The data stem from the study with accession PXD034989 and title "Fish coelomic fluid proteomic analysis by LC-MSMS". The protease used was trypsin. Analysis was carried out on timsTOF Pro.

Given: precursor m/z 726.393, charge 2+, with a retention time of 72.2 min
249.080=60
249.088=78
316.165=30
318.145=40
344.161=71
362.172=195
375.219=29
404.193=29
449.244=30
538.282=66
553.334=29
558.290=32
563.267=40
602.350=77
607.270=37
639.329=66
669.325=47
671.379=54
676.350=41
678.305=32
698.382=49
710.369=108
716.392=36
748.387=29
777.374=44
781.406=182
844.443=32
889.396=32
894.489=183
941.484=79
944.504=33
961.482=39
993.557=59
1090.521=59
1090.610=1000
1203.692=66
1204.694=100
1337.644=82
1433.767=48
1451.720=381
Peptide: M[Oxidation]TLPVIAATYLDK (confident, 99%)
Mods: oxidation on M1
Elemental formula: C66H110N14O20S
Calculated monoisotopic mass: 1450.7742 Da
Share of listed intensity explained: 62%
Bond coverage: 9 of 12
Precursor neutral mass: 1450.771 Da
Order taken from the database: M1-T2, L11-K13
Ions assigned: b2 249.088, b3-H2O 344.161, b3 362.172, y3 375.219, y4 538.282, int. PVIAAT 553.334, b5 558.290, y11(2+) 602.350, y5 639.329, b6 671.379, y6 710.369, y7 781.406, y8 894.489, y9 993.557, y10 1090.610, y11 1203.692